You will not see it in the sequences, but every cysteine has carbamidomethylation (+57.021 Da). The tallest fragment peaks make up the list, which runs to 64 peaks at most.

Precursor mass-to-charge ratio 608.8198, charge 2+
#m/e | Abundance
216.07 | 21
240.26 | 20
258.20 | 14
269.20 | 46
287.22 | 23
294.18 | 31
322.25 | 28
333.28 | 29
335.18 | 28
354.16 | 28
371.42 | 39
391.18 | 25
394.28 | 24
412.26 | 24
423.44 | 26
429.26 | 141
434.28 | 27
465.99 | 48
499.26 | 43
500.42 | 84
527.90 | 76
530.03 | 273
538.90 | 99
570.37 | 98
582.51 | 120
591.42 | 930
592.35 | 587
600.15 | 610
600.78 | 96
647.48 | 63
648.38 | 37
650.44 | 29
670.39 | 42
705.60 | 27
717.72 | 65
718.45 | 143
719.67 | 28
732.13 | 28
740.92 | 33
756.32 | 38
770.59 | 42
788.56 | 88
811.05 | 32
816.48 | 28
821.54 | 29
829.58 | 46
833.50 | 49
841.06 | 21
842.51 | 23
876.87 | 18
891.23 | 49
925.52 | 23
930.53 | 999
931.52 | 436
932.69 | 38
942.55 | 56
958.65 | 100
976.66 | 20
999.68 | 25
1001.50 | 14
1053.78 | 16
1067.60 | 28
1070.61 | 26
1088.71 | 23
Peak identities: y4 (429.26), y5 (500.42), y6 (647.48), y7 (718.45), y8 (833.50), y9 (930.53), y10 2+ (530.03), b3 (287.22), b5 (499.26), b6 (570.37), b8 (788.56), b10 (999.68), b11 (1070.61), y4-NH3 (412.26), y8-NH3 (816.48), b3-H2O (269.20), b8-H2O (770.59), p-H2O 2+ (600.15), p-NH3 2+ (600.78), y9 13C (931.52)
Best candidate: ASKPDAFAPNAK (0.99)
Formula: C54H85N15O17
Monoisotopic mass: 1215.6248 Da
Mass error: +0.2 ppm
Explained intensity: 52%
Bonds covered: 9 of 11
Protein's organism: Staphylococcus aureus
Precursor neutral mass: 1215.625 Da
Residues whose order the peaks leave open: A1-S2, P9-N10

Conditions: The sample was obtained from Staphylococcus aureus subsp. aureus str. Newman. Recorded for this sample: strain: Newman; material: cells; medium: chemically defined medium without methionine; treatment: methionine addition after methionine deprivation; dose: 10 mM methionine. The proteins were cleaved with trypsin. Fragment m/z values are accurate only to about 0.5.